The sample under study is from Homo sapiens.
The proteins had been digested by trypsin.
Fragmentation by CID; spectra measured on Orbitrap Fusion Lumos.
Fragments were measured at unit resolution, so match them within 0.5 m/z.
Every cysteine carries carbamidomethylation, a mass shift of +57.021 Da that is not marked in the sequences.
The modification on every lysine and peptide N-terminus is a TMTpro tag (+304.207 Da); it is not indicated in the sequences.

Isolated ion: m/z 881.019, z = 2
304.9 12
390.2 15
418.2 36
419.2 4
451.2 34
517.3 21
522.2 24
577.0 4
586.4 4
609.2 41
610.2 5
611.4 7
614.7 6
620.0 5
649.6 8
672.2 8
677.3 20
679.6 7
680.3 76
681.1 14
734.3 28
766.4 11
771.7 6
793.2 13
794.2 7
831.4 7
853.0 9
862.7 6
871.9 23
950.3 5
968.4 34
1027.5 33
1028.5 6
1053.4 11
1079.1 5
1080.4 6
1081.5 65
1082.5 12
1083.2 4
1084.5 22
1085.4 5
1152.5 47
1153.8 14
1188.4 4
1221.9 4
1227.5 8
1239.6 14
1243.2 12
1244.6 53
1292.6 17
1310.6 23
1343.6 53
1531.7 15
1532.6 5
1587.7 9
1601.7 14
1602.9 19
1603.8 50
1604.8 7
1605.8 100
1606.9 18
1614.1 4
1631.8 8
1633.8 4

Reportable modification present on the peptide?
No, none.

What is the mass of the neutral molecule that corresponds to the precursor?
1760.023 Da, which is the difference m/z − 1.00728 multiplied by 2.

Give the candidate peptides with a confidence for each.
LVCGPHIASAK (99%)

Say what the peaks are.
  390.2 a1
  418.2 b1
  419.2 b1 iso1
  451.2 y1
  517.3 b2
  522.2 y2
  609.2 y3
  610.2 y3 iso1
  672.2 y10++
  677.3 b3
  680.3 y4
  681.1 y4 iso1
  734.3 b4
  831.4 b5
  871.9 p-H2O++
  950.3 b6-H2O
  968.4 b6
  1027.5 y7
  1028.5 y7 iso1
  1081.5 b7
  1082.5 b7 iso1
  1084.5 y8
  1085.4 y8 iso1
  1152.5 b8
  1227.5 y9-NH3
  1239.6 b9
  1244.6 y9
  1292.6 b10-H2O
  1310.6 b10
  1343.6 y10

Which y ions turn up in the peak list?
y1, y2, y3, y4, y7, y8, y9 and y10.

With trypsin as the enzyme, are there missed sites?
No site was missed.

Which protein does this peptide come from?
Titin (TTN, Q8WZ42), residues 9656 to 9666.